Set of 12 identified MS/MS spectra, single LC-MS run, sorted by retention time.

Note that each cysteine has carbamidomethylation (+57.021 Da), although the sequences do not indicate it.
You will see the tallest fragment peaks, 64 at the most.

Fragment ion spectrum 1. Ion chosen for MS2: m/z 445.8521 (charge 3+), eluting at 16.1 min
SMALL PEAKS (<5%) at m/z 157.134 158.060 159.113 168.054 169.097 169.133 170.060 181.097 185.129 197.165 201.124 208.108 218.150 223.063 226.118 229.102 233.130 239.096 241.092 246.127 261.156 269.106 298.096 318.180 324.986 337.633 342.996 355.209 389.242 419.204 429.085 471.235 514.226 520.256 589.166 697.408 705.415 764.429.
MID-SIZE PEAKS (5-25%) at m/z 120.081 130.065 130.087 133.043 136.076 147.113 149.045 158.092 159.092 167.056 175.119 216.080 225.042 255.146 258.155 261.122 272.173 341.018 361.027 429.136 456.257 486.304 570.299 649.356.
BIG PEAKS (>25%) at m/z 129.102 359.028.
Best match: CMHCINTM(ox)PR
Confidence in the match: 90%
Runners-up: -
Modified residues: oxidation on M8
Neutral mass: 1334.534 Da
Stretches of unproven order: C1-H3, I5-N6
Peak annotations: 175.12 y1; 272.17 y2; 419.20 y3; 520.26 y4; 429.14 b3; 589.17 b4; 158.09 y1-NH3; 255.15 y2-NH3; 355.21 y3-CH4SO; 456.26 y4-CH4SO; 570.30 y5-CH4SO; 514.23 y8-NH3^2; 133.04 a1

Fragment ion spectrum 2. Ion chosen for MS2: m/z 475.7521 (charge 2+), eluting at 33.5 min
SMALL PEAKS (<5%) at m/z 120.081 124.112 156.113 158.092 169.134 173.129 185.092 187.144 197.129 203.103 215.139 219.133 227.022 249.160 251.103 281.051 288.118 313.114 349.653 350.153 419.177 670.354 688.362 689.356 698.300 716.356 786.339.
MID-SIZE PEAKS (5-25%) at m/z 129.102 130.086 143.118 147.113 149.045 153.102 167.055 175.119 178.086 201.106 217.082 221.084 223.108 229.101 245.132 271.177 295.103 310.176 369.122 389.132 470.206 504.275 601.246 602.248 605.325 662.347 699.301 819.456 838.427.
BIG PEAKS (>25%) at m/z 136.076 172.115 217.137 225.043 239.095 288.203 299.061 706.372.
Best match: MITTSEIR
Confidence in the match: 99%
Runners-up: -
Modified residues: none
Neutral mass: 949.490 Da
Stretches of unproven order: S5-E6
Peak annotations: 175.12 y1; 288.20 y2; 504.28 y4; 605.33 y5; 706.37 y6; 819.46 y7; 245.13 b2; 158.09 y1-NH3; 271.18 y2-NH3; 688.36 y6-H2O; 217.14 a2; 419.18 int TTSE

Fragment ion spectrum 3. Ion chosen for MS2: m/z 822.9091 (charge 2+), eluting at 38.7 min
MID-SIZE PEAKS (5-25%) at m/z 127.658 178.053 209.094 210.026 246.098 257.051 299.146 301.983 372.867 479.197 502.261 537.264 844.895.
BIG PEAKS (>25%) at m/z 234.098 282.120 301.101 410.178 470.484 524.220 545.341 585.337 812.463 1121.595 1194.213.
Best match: GSHQNPPDLNPNNLK
Confidence in the match: 90%
Runners-up: -
Modified residues: none
Neutral mass: 1643.804 Da
Stretches of unproven order: G1-H3, P6-D8, L9-N10, P11-K15
Peak annotations: 585.34 y5; 812.46 y7; 1121.60 y10; 282.12 b3; 410.18 b4; 524.22 b5; 537.26 int PPDLN

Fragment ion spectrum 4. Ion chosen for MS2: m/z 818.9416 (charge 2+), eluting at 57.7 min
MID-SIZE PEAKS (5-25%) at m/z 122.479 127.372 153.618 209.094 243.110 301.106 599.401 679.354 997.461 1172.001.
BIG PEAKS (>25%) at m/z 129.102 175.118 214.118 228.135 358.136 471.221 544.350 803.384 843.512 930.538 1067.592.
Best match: INQDVHSGGTLLNLR
Confidence in the match: 90%
Runners-up: -
Modified residues: none
Neutral mass: 1635.869 Da
Stretches of unproven order: I1-N2, Q3-D4, G8-L14
Peak annotations: 175.12 y1; 843.51 y8; 930.54 y9; 1067.59 y10; 228.14 b2; 471.22 b4; 243.11 int NQ; 358.14 int NQD

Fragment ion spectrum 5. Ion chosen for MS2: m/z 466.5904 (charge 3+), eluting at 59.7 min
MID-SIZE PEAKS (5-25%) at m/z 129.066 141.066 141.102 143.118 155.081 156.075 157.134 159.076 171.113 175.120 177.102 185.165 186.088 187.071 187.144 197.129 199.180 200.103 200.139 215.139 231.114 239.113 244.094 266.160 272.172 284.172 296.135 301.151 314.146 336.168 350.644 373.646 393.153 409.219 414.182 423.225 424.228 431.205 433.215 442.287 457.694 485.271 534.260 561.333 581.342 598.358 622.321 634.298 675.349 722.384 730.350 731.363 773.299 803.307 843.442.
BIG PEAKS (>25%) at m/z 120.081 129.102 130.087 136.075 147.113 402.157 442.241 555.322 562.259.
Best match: KGMNLGELLGTHK
Confidence in the match: 99%
Runners-up: -
Modified residues: none
Neutral mass: 1396.749 Da
Stretches of unproven order: K1-N4, L5-E7, G10-T11
Peak annotations: 147.11 y1; 284.17 y2; 442.24 y4; 555.32 y5; 431.21 b4; 730.35 b7; 843.44 b8; 129.10 y1-H2O; 130.09 y1-NH3; 266.16 y2-H2O; 424.23 y4-H2O; 414.18 b4-NH3
Likely co-fragmented peptide: FREELTAQFEK, charge 3, m/z 466.57; its peaks: 423.23 y3; 562.26 b4; 622.32 y5; 675.35 b5

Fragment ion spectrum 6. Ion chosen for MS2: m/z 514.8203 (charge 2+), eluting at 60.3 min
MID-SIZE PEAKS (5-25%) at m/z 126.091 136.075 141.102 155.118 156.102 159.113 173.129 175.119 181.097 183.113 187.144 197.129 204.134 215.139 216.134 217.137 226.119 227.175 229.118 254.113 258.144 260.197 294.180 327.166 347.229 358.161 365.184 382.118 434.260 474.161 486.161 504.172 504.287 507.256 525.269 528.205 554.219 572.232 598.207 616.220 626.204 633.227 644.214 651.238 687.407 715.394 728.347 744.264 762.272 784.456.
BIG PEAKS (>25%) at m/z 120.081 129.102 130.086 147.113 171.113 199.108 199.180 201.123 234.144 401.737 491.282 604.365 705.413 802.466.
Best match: LIPTIGSSIK
Confidence in the match: 99%
Runners-up: -
Modified residues: none
Neutral mass: 1027.626 Da
Stretches of unproven order: none
Peak annotations: 147.11 y1; 260.20 y2; 347.23 y3; 434.26 y4; 491.28 y5; 604.37 y6; 705.41 y7; 802.47 y8; 401.74 y8^2; 227.18 b2; 129.10 y1-H2O; 130.09 y1-NH3; 687.41 y7-H2O; 784.46 y8-H2O; 199.18 a2; 258.14 int IGS

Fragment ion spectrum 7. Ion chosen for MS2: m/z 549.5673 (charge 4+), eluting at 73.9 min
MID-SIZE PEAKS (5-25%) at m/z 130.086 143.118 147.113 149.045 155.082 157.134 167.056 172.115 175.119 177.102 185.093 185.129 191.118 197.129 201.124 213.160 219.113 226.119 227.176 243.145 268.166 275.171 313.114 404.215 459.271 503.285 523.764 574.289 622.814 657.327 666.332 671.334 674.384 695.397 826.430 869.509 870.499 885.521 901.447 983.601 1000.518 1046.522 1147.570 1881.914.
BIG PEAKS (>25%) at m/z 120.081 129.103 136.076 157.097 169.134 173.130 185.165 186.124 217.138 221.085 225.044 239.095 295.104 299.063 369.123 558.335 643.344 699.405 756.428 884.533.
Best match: VLMINKDEGLVVGKPVVEGAK
Confidence in the match: 90%
Runners-up: -
Modified residues: none
Neutral mass: 2194.240 Da
Stretches of unproven order: V1-L2, M3-G9, L10-V11, G13-K14, P15-V16, G19-A20
Peak annotations: 147.11 y1; 275.17 y3; 404.22 y4; 503.29 y5; 699.41 y7; 884.53 y9; 983.60 y10; 213.16 b2; 1000.52 b9; 129.10 y1-H2O; 130.09 y1-NH3; 201.12 y2-NH3; 185.17 a2

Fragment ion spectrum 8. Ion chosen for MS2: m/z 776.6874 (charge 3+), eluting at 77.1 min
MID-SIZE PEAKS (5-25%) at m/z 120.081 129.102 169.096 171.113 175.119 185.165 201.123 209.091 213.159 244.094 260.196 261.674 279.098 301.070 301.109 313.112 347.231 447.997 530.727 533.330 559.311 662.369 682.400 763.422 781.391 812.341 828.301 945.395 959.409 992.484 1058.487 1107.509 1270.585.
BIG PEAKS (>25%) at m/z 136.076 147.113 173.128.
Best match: ISDEEHTFVYDNDTESVSIK
Confidence in the match: 99%
Runners-up: -
Modified residues: none
Neutral mass: 2327.040 Da
Stretches of unproven order: I1-S2, D3-T7, N12-D13, S16-V17
Peak annotations: 147.11 y1; 260.20 y2; 347.23 y3; 533.33 y5; 662.37 y6; 763.42 y7; 992.48 y9; 1107.51 y10; 1270.59 y11; 201.12 b2; 812.34 b7; 959.41 b8; 1058.49 b9; 129.10 y1-H2O; 173.13 a2; 279.10 int YD; 120.08 imm F; 136.08 imm Y

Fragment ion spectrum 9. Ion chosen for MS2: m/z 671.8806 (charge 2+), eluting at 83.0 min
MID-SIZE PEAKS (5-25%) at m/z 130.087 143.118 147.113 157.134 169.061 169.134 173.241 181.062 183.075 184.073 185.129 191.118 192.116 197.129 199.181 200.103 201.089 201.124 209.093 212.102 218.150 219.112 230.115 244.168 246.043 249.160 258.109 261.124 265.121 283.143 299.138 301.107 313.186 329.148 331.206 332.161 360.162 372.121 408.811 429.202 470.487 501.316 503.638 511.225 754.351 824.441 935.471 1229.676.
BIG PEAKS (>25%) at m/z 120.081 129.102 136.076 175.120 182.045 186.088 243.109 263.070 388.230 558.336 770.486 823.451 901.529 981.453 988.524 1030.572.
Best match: IAQEMVLGIGGVR
Confidence in the match: 99%
Runners-up: -
Modified residues: none
Neutral mass: 1341.747 Da
Stretches of unproven order: V6-L7, G11-V12
Peak annotations: 175.12 y1; 331.21 y3; 388.23 y4; 501.32 y5; 558.34 y6; 770.49 y8; 901.53 y9; 1030.57 y10; 1229.68 y12; 185.13 b2; 313.19 b3; 824.44 b8-H2O; 157.13 a2; 329.15 int AQE

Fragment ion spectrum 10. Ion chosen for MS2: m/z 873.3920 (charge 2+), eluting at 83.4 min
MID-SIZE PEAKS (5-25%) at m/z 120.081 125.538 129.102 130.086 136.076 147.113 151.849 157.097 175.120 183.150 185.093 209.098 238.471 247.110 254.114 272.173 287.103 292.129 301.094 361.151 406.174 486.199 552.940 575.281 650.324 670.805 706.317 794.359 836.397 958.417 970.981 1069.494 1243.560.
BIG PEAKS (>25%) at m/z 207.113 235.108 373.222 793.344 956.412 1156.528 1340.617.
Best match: SFGNPSSLYSMSDTPR
Confidence in the match: 99%
Runners-up: -
Modified residues: none
Neutral mass: 1744.769 Da
Stretches of unproven order: S1-F2, S12-D13
Peak annotations: 175.12 y1; 272.17 y2; 373.22 y3; 575.28 y5; 706.32 y6; 793.34 y7; 956.41 y8; 1069.49 y9; 1156.53 y10; 1243.56 y11; 1340.62 y12; 670.81 y12^2; 235.11 b2; 292.13 b3; 406.17 b4; 486.20 b5-NH3; 207.11 a2; 157.10 int PS-CO; 185.09 int PS; 120.08 imm F; 136.08 imm Y

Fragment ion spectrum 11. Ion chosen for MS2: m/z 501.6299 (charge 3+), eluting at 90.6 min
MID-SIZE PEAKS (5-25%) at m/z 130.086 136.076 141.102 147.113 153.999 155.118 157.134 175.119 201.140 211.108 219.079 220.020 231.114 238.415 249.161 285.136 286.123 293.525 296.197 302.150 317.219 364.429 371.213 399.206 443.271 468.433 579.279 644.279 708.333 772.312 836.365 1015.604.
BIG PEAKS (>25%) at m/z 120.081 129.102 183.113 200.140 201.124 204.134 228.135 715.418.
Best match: LNIFTAKPGMIIGK
Confidence in the match: 99%
Runners-up: -
Modified residues: none
Neutral mass: 1501.868 Da
Stretches of unproven order: L1-N2, I3-F4, T5-K7, P8-I11
Peak annotations: 147.11 y1; 204.13 y2; 317.22 y3; 715.42 y7; 1015.60 y10; 228.14 b2; 129.10 y1-H2O; 130.09 y1-NH3; 211.11 b2-NH3; 200.14 a2; 286.12 int PGM; 399.21 int PGMI; 120.08 imm F

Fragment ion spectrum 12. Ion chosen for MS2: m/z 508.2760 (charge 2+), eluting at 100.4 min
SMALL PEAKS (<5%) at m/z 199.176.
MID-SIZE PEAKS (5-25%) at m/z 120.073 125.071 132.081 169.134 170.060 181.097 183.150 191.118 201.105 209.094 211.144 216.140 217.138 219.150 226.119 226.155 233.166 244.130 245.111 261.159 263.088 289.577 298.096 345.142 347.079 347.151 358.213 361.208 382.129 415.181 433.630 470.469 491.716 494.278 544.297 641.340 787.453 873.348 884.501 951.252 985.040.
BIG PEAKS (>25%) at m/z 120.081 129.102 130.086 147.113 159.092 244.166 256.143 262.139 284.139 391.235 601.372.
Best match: MPWPIFPK
Confidence in the match: 99%
Runners-up: -
Modified residues: none
Neutral mass: 1014.537 Da
Stretches of unproven order: P4-I5
Peak annotations: 147.11 y1; 244.17 y2; 391.24 y3; 601.37 y5; 787.45 y6; 884.50 y7; 415.18 b3; 129.10 y1-H2O; 130.09 y1-NH3; 226.16 y2-H2O; 201.11 a2; 183.15 int PI-CO; 211.14 int PI; 233.17 int IF-CO; 256.14 int PW-CO; 261.16 int IF; 284.14 int PW; 358.21 int PIF; 494.28 int PWPI; 544.30 int WPIF; 120.08 imm F; 159.09 imm W

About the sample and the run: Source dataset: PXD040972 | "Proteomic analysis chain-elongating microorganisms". Conditions of this sample: organism: Clostridium kluyveri-dominated enrichment culture; material: cell pellet; medium: mineral medium. Enzyme: trypsin. How were the spectra acquired? On Q Exactive, using HCD.